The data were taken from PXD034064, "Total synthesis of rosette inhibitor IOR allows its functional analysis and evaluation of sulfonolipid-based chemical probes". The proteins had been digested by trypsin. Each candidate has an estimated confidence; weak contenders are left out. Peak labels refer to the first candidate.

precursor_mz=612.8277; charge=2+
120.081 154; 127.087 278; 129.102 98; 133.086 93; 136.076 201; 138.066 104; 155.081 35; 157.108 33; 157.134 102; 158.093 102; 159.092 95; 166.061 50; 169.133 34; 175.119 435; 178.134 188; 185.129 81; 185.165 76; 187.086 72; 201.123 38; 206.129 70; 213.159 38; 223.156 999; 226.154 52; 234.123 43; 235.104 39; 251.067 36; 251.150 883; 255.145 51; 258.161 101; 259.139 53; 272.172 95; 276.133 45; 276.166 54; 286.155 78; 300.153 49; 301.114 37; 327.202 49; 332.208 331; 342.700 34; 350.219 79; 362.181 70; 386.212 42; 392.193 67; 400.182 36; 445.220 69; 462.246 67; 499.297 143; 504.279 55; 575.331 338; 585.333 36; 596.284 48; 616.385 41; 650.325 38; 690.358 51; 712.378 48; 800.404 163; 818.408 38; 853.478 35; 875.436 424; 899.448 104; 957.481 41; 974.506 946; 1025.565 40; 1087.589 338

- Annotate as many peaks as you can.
  y1 175.119
y2 276.166
y3 462.246
y4 575.331
y5 690.358
y6 818.408
y7 875.436
y8 974.506
y9 1087.589
b2 251.150
b3 350.219
b6 650.325
y1-H2O 157.108
y1-NH3 158.093
y2-NH3 259.139
y3-NH3 445.220
y6-H2O 800.404
y8-NH3 957.481
b3-H2O 332.208
a2 223.156
int. LV-CO 185.165
int. LV 213.159
int. GQD 301.114
int. VGQD 400.182
W immonium 159.092

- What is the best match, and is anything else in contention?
  HLVGQDIWTR (almost certain, 99%)

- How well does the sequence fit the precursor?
  Since the calculated m/z is 612.8278, the error works out to -0.2 ppm.